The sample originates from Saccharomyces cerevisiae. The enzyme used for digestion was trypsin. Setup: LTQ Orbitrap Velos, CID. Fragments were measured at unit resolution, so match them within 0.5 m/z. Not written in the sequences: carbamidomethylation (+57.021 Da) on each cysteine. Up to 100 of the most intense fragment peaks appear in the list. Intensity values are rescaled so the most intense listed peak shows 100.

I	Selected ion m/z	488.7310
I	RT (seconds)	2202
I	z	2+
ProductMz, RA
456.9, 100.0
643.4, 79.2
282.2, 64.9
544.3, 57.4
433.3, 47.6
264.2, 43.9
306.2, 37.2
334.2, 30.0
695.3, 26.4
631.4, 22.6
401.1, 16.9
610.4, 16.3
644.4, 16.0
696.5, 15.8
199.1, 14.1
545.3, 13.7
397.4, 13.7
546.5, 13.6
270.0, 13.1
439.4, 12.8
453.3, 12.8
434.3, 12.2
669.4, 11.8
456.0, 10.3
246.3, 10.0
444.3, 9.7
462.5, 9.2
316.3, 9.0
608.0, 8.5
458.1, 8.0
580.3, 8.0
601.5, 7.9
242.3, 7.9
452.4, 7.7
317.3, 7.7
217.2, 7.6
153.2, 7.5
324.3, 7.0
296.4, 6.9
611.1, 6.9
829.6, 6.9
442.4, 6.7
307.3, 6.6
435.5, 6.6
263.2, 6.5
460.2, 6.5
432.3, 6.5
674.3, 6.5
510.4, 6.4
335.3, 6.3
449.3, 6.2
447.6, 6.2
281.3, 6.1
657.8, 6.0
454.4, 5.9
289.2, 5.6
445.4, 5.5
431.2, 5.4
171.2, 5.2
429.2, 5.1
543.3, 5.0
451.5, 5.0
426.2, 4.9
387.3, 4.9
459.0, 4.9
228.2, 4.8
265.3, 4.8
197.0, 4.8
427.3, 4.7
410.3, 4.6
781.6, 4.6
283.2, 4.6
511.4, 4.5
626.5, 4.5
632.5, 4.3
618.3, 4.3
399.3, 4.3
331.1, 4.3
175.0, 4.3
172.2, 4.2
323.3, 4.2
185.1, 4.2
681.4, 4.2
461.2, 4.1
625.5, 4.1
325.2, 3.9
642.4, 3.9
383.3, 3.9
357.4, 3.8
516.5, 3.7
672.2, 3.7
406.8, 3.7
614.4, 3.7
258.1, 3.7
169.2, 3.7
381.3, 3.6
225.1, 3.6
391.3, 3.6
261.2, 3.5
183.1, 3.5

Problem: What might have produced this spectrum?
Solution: M[+15.9949]WVFDEK[+6.0201] 98%

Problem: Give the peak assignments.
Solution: [(153.2, "y1"), (282.2, "y2"), (306.2, "a2"), (316.3, "b2-H2O"), (334.2, "b2"), (397.4, "y3"), (433.3, "b3"), (434.3, "b3 13C"), (544.3, "y4"), (545.3, "y4 13C"), (580.3, "b4"), (643.4, "y5"), (644.4, "y5 13C"), (695.3, "b5")]

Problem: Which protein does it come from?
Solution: Glycerol-3-phosphate dehydrogenase [NAD(+)] 2, mitochondrial (GPD2, P41911), residues 119 to 125.

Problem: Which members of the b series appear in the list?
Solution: b2, b3, b4 and b5.

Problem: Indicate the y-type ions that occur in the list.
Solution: y1, y2, y3, y4 and y5.

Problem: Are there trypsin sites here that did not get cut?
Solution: Count: 0.